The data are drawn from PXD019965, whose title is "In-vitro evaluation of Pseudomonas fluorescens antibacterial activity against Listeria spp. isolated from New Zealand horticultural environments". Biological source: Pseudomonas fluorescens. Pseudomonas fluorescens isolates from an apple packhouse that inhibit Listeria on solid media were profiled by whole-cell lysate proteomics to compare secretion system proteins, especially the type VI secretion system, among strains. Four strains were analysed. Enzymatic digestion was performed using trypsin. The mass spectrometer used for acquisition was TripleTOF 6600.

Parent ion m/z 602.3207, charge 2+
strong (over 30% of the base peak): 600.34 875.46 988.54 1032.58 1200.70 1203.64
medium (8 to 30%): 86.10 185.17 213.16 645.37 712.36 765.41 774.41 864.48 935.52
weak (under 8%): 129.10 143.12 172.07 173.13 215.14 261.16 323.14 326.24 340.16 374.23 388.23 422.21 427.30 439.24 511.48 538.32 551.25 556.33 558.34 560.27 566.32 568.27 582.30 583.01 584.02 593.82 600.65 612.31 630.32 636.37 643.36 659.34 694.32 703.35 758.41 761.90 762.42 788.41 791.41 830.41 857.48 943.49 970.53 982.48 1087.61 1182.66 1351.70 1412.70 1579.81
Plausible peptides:
* GNPAVEYVLNK 99%
Modified residues: none
Chemical formula: C54H86N14O17
Calculated mass: 1202.6295 Da
Error: -2.2 ppm
Matched intensity: 42%
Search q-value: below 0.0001
Fragment assignments: 261.16 is y2, 374.23 is y3, 636.37 is y5, 765.41 is y6, 864.48 is y7, 935.52 is y8, 1032.58 is y9, 172.07 is b2, 340.16 is b4, 439.24 is b5, 568.27 is b6, 830.41 is b8, 943.49 is b9, 129.10 is y1-H2O, 323.14 is b4-NH3, 422.21 is b5-NH3, 551.25 is b6-NH3, 593.82 is precursor-NH3(2+), 1203.64 is precursor, 560.27 is int(PAVEY), 659.34 is int(PAVEYV), 86.10 is imm L/I
Apparently also in the isolation window: LVITESGIVNR/2 at m/z 600.85, with 213.16 is b2, 326.24 is b3, 388.23 is y3, 645.37 is y6, 774.41 is y7, 875.46 is y8, 988.54 is y9, 1087.61 is y10